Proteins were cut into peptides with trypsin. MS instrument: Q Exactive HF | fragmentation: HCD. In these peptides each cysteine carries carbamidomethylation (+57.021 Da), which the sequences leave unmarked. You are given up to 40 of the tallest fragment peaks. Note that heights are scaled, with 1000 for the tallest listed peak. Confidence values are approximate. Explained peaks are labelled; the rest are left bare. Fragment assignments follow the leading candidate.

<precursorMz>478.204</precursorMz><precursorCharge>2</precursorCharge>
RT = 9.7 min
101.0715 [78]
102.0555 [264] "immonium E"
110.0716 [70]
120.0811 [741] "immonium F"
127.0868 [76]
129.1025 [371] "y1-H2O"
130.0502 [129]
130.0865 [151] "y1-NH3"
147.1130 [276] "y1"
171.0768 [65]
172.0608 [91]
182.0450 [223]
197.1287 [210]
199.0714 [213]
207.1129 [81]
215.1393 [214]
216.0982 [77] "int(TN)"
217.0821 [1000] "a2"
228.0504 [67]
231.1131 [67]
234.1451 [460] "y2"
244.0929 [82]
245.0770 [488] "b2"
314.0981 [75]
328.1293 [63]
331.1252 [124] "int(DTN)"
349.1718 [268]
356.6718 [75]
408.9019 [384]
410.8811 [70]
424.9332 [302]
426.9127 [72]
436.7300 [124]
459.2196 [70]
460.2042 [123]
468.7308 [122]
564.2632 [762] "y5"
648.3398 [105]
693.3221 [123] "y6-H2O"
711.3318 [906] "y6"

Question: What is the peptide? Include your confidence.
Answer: DEFDTNSK 0.95